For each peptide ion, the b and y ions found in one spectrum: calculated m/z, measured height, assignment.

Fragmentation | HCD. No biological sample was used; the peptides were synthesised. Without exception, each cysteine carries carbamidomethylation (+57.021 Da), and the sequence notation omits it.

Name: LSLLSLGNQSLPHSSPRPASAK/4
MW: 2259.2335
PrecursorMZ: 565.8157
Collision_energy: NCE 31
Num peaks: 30
147.113 19 y1
201.123 68 b2
314.207 26 b3
378.872 3 y11^3
407.233 3 y8^2
427.292 6 b4
450.749 5 y9^2
473.272 4 y5
488.264 3 y14^3
519.278 16 y10^2
526.278 5 y15^3
545.285 14 y16^3
567.804 100 y11^2
582.980 17 y17^3
611.990 14 y18^3
624.346 20 y12^2
649.685 8 y19^3
667.862 48 y13^2
716.390 5 y21^3
726.426 4 y7
731.892 19 y14^2
788.913 16 y15^2
813.458 8 y8
817.424 84 y16^2
873.966 19 y17^2
900.490 17 y9
917.482 29 y18^2
974.024 5 y19^2
1037.549 3 y10
1134.601 22 y11

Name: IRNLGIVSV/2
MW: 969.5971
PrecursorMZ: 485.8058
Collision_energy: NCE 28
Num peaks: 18
118.086 18 y1
205.118 100 y2
249.163 1 b4^2
270.192 1 b2
277.674 3 b5^2
304.187 8 y3
334.216 4 b6^2
383.750 2 b7^2
384.235 1 b3
417.271 1 y4
427.266 9 b8^2
474.292 1 y5
497.319 3 b4
554.341 22 b5
667.425 89 b6
766.493 86 b7
853.525 15 b8
857.520 1 y8

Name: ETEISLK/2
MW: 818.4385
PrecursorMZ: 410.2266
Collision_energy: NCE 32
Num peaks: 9
147.113 61 y1
231.098 7 b2
260.197 27 y2
345.705 2 y6^2
347.229 100 y3
360.140 1 b3
460.313 38 y4
589.356 31 y5
690.403 6 y6

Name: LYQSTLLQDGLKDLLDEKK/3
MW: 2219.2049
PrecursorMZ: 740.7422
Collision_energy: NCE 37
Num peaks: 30
147.113 59 y1
275.208 100 y2
277.155 82 b2
404.250 67 y3
405.213 27 b3
492.245 4 b4
494.787 11 y8^2
519.277 58 y4
579.840 21 y10^2
593.293 5 b5
632.361 33 y5
637.354 18 y11^2
701.383 24 y12^2
706.377 4 b6
745.445 58 y6
757.925 58 y13^2
814.467 41 y14^2
860.472 64 y7
864.991 29 y15^2
908.507 54 y16^2
972.536 11 y17^2
988.567 52 y8
1054.068 6 y18^2
1101.651 17 y9
1158.673 63 y10
1273.700 57 y11
1401.758 20 y12
1514.842 30 y13
1627.927 4 y14
1816.006 3 y16

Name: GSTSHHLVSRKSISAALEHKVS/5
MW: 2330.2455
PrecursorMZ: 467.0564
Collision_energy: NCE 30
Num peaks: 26
106.050 85 y1
145.061 44 b2
205.118 11 y2
235.640 34 y4^2
300.161 17 y5^2
304.133 4 b6^2
333.213 42 y3
356.703 29 y6^2
360.675 6 b7^2
381.212 7 y11^3
392.222 17 y7^2
427.740 6 y8^2
470.272 100 y4
504.955 19 y14^3
516.946 9 b15^3
537.977 28 y15^3
540.625 19 b16^3
575.672 28 y16^3
599.315 55 y5
621.358 43 y17^3
667.045 11 y18^3
712.399 26 y6
713.412 9 y13^2
739.397 12 b14^2
783.436 10 y7
810.434 12 b16^2

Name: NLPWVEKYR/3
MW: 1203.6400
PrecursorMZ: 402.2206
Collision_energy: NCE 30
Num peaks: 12
175.119 12 y1
228.134 8 b2
233.642 1 y3^2
325.187 1 b3
338.182 14 y2
347.698 6 y5^2
440.737 55 y6^2
466.277 18 y3
489.264 85 y7^2
595.320 51 y4
694.388 100 y5
880.468 51 y6

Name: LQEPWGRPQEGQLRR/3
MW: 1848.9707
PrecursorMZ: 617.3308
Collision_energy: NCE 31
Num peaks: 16
175.119 27 y1
242.150 50 b2
315.196 12 y5^2
371.193 13 b3
492.273 4 y8^2
570.323 2 y9^2
598.834 6 y10^2
629.384 3 y5
691.874 7 y11^2
740.400 100 y12^2
804.921 50 y13^2
838.437 5 b14^2
867.447 1 b7
868.951 6 y14^2
983.538 1 y8
1221.601 1 b10

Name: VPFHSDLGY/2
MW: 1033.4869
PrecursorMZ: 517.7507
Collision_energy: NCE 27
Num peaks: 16
182.081 100 y1
197.128 4 b2
239.103 80 y2
342.161 7 b6^2
352.187 4 y3
398.703 4 b7^2
427.214 8 b8^2
468.217 55 y8^2
481.256 6 b4
568.288 3 b5
683.315 28 b6
691.305 5 y6
796.399 47 b7
838.373 12 y7
853.420 73 b8
935.426 44 y8

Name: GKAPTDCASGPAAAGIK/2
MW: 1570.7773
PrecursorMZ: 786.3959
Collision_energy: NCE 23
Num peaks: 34
147.113 5 y1
186.124 13 b2
257.161 15 b3
260.197 2 y2
317.218 6 y3
388.255 5 y4
455.261 1 b5
459.293 4 y5
570.288 15 b6
592.772 1 b13^2
609.793 2 y13^2
627.382 3 y7
656.801 7 b15^2
658.319 100 y14^2
684.404 7 y8
693.838 70 y15^2
713.343 7 b16^2
730.319 3 b7
757.885 2 y16^2
771.436 10 y9
801.356 3 b8
842.473 7 y10
888.388 4 b9
945.409 2 b10
1002.504 20 y11
1113.499 2 b12
1117.531 6 y12
1184.536 2 b13
1218.578 4 y13
1255.574 5 b14
1312.595 3 b15
1315.631 45 y14
1386.668 8 y15
1425.679 6 b16

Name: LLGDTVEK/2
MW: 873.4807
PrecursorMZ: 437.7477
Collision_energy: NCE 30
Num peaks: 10
147.113 6 y1
227.175 13 b2
276.155 12 y2
284.197 1 b3
375.224 3 y3
381.206 3 y7^2
476.271 12 y4
591.298 3 y5
648.320 100 y6
761.404 35 y7

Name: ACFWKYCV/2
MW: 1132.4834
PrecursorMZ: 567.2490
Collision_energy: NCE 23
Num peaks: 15
118.086 9 y1
232.075 85 b2
278.117 10 y2
379.143 16 b3
441.180 7 y3
451.715 6 y6^2
508.710 7 b7^2
531.730 25 y7^2
565.223 8 b4
569.275 22 y4
755.354 54 y5
856.381 14 b6
902.423 100 y6
1016.412 9 b7
1062.454 4 y7

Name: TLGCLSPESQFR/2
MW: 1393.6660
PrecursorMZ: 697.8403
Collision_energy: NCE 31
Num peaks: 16
175.119 27 y1
215.139 39 b2
272.160 13 b3
322.187 5 y2
382.190 7 y6^2
425.706 3 y7^2
432.191 12 b4
450.246 3 y3
537.278 16 y4
545.275 5 b5
647.316 4 y11^2
763.373 100 y6
850.405 96 y7
963.489 43 y8
1123.520 9 y9
1180.542 60 y10

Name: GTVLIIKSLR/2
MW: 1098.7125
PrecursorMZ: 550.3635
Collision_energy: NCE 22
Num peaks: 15
175.119 35 y1
258.145 26 b3
288.203 8 y2
365.253 18 y6^2
371.229 45 b4
375.235 45 y3
421.795 77 y7^2
471.329 50 y8^2
484.313 52 b5
503.330 45 y4
521.853 12 y9^2
597.397 19 b6
616.414 100 y5
729.498 97 y6
842.582 38 y7